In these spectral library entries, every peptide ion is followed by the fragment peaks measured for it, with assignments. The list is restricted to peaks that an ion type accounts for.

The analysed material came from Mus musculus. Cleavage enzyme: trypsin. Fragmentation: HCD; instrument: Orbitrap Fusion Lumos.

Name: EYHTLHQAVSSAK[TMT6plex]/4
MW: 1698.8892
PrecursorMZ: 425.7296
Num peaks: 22
136.076 116 immonium Y
230.170 290 whole tag
239.114 35 internal HT
265.118 77 a2
376.276 999 y1
382.180 38 b6-H2O(2+)
412.162 76 b3-H2O
430.172 55 b3
446.209 100 b7-H2O(2+)
447.313 310 y2
455.215 65 b7(2+)
481.728 40 b8-H2O(2+)
482.229 43 b8-H2O(2+) iso1
513.209 77 b4-H2O
531.220 31 b4
534.345 52 y3
621.376 28 y4
626.293 65 b5-H2O
644.303 31 b5
753.368 36 a6
763.351 88 b6-H2O
781.362 76 b6
Chance of being right: 99%

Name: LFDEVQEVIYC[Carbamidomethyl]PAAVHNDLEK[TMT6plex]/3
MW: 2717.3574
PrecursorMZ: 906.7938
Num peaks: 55
120.081 308 immonium F
133.043 66 immonium C(cam)
136.076 150 immonium Y
169.097 69 internal PA
201.124 91 internal EV-CO
211.108 61 internal EV-H2O
213.160 74 internal VI
217.082 68 internal DE-CO
228.134 105 internal VQ
229.118 145 internal EV
230.170 178 whole tag
233.165 364 a2
240.098 63 internal QE-H2O
240.134 204 internal PAA
245.077 416 internal DE
258.109 236 internal QE
261.160 157 b2
263.103 196 internal FD
277.155 62 internal IY
324.102 117 internal YC[Carbamidomethyl]
329.128 119 internal C[Carbamidomethyl]PA
339.167 131 internal EVQ-H2O
339.203 83 internal PAAV
342.202 78 internal EVI
344.146 214 internal DEV
357.177 377 internal EVQ
376.187 381 b3
376.276 365 y1
392.146 246 internal FDE
400.165 122 internal C[Carbamidomethyl]PAA
470.262 63 internal QEVI
477.235 89 a4
491.214 96 internal FDEV
492.770 211 y6(2+)
505.230 153 b4
505.319 213 y2
618.403 403 y3
661.868 322 y10(2+)
733.373 86 y11-NH3(2+)
733.430 326 y4
741.883 129 y11(2+)
742.385 143 y11(2+) iso1
823.415 76 y12(2+)
823.917 108 y12(2+) iso1
847.473 693 y5
984.531 999 y6
1083.600 328 y7
1154.637 216 y8
1225.676 121 y9
1305.711 64 y10-NH3
1322.727 634 y10
1482.757 114 y11
1483.760 150 y11 iso1
1645.820 83 y12
1646.824 117 y12 iso1
Chance of being right: 99%